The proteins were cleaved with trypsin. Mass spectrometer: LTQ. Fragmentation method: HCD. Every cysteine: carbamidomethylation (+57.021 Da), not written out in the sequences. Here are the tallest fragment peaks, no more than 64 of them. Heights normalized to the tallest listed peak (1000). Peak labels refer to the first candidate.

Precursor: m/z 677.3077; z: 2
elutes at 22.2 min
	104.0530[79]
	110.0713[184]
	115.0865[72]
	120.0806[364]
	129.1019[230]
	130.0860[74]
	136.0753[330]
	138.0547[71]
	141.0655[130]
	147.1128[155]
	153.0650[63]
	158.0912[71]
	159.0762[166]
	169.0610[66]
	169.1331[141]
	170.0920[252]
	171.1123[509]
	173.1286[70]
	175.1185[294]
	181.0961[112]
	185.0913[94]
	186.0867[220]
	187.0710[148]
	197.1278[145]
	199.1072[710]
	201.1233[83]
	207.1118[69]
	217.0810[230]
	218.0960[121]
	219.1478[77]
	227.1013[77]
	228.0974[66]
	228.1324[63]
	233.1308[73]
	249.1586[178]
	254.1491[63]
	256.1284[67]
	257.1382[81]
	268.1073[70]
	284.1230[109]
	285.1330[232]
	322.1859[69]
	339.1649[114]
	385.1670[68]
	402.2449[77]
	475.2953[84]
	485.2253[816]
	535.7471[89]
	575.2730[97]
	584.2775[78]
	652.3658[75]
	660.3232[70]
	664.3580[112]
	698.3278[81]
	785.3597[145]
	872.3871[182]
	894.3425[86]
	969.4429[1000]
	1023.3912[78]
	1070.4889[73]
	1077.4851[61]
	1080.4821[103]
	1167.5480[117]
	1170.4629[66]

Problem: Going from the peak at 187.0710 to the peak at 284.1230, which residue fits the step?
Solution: The separation is 97.0520, consistent with proline (P) at residue mass 97.0528.

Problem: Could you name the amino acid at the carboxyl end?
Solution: Arginine, R.

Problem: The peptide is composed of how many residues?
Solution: 13 residues.

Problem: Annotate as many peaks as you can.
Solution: y1 +R = 175.1185 | y2 +F = 322.1859 | y6 = 698.3278 | y7 +S = 785.3597 | y8 +S = 872.3871 | y9 +P = 969.4429 | y9++ = 485.2253 | y10 +T = 1070.4889 | y10++ = 535.7471 | y11 +P = 1167.5480 | y11++ = 584.2775 | b2 +GE = 187.0710 | b3 +P = 284.1230 | b4 +T = 385.1670 | y1-NH3 = 158.0912 | y11-H2O++ = 575.2730 | b2-H2O = 169.0610 | a2 = 159.0762 | a3 = 256.1284 | internal-PT-CO = 171.1123 | internal-PT-H2O = 181.0961 | internal-PS = 185.0913 | internal-PT = 199.1072 | internal-EP = 227.1013 | imm(M) = 104.0530 | imm(F) = 120.0806

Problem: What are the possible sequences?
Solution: GEPTPSSSASMFR - high, 99%

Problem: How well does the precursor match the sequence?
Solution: Calculation gives m/z 677.3088, hence an error of -1.6 ppm.

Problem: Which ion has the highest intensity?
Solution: The ion y9 accounts for m/z 969.4429: the last 9 residues (PSSSASMFR), charge 1+.

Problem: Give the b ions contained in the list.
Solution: b2, b3 and b4.